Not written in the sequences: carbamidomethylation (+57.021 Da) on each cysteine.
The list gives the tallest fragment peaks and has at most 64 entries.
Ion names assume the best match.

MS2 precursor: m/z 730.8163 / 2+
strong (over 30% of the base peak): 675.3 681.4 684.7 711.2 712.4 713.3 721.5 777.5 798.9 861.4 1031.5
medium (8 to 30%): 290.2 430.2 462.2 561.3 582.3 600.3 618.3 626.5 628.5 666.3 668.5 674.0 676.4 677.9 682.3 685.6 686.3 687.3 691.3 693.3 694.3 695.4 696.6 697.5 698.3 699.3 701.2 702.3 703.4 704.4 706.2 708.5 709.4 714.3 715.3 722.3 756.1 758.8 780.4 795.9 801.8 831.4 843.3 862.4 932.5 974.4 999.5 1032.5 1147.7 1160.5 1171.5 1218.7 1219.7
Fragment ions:
721.5  parent-H2O++
861.4  y9
1031.5  y11
675.3  y7
582.3  b7-H2O
462.2  y4
999.5  b12
862.4  y9 isotope
600.3  b7
618.3  y6
1032.5  y11 isotope
290.2  y2
674.0  y14++
974.4  y10
1160.5  y12
843.3  b10
1171.5  b14
430.2  b5
676.4  y7 isotope
561.3  y5
Interpretation: GGGEEGLEGGGVGDDR (99%)
PTMs: none; Formula: C56H89N19O27; Monoisotopic mass: 1459.6175 Da; Error: +0.4 ppm; Backbone bonds with an ion: 10 of 15; Taxon: Chlamydomonas reinhardtii; Observed mass: 1459.618 Da; Residues the ladder does not order: G3-E4, E8-G9, G13-D14, D15-R16

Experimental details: The biological material was derived from Chlamydomonas reinhardtii. Recorded for this sample: run type: fraction series; material: whole cells; fraction: 50. Peptides were produced with trypsin as the protease. Peptide fragmentation: CID. Expect fragment mass errors of up to 0.5 m/z.